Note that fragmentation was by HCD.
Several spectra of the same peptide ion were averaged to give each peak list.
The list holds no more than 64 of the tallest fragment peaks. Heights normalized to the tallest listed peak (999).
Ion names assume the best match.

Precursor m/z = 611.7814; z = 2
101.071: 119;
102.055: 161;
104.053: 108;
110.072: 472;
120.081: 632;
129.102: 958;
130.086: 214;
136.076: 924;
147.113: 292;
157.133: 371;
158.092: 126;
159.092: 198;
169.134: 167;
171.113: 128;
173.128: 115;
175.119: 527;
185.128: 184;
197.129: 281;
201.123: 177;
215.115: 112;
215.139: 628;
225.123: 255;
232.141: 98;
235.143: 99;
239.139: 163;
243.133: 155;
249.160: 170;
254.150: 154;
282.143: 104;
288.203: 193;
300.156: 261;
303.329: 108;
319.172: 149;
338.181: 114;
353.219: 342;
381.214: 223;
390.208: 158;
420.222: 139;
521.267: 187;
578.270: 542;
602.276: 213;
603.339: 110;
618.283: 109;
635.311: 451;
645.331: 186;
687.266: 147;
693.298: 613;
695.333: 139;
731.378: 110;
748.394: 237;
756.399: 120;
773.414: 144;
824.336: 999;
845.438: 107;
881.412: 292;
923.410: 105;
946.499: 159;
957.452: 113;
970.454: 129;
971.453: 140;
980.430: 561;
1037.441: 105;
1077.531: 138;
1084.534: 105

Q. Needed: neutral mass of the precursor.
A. Applying (m/z − 1.00728) × 2 yields 1221.548 Da.

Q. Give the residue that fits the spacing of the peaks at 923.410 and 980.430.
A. Observed 57.020, residue mass 57.021, matched to glycine (G).

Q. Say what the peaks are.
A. 175.119 -> y_1 +R; 232.141 -> y_2 +G; 319.172 -> y_3 +S; 390.208 -> y_4 +A; 578.270 -> y_6 +GM; 693.298 -> y_7 +D; 824.336 -> y_8 +M; 923.410 -> y_9 +V; 980.430 -> y_10 +G; 243.133 -> b_2 +EL; 300.156 -> b_3 +G; 158.092 -> y_1-NH3; 215.115 -> y_2-NH3; 225.123 -> b_2-H2O; 282.143 -> b_3-H2O; 381.214 -> b_4-H2O; 102.055 -> a_1; 215.139 -> a_2; 104.053 -> imm. M

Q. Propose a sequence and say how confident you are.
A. ELGVMDGMASGR
Confidence: near certain
Runners-up: n/a

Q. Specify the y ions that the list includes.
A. y1, y2, y3, y4, y6, y7, y8, y9 and y10.